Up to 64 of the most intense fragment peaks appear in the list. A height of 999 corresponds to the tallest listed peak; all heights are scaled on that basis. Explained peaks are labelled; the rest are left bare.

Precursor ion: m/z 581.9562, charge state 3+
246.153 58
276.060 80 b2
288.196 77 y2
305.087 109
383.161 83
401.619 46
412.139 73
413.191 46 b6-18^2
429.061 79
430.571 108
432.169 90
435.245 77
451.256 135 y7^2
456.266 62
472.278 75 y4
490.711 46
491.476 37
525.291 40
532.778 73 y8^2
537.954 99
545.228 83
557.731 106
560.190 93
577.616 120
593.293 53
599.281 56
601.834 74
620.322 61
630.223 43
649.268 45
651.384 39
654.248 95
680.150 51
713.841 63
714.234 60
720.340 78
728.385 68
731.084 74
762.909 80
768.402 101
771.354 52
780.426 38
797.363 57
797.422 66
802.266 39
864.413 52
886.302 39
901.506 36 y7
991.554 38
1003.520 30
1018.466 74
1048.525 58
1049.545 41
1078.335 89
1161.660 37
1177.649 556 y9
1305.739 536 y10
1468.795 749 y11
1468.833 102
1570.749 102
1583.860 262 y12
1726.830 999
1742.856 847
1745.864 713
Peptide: C[Carbamidomethyl]DYKLYC[Carbamidomethyl]LRPSLR
Chance of being right: 98%
Also possible: nothing close
Molecular formula: C76H122N22O21S2
Monoisotopic mass: 1742.8596 Da
Error: -7.4 ppm
Intensity explained: 31%
Cleavages seen: 8 of 12
Protein match: Outer dense fiber protein 1 (Odf1, Q61999)
Location: 77-89
Organism: Mus musculus
Measured neutral mass: 1742.847 Da
Specificity: one end was not made by the enzyme
Order not shown by the fragments: C7-R9, P10-S11, L12-R13

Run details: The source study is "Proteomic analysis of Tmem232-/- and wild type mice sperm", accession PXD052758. The material is from Mus musculus. The sample: material: sperm from caudal epididymis; time: 8 weeks old; multiplexed genotypes: Tmem232 knockout and wild type. The peptides result from digestion with trypsin. Spectrometer: timsTOF Pro. The software merged each recognised isotope cluster into one peak at charge 1.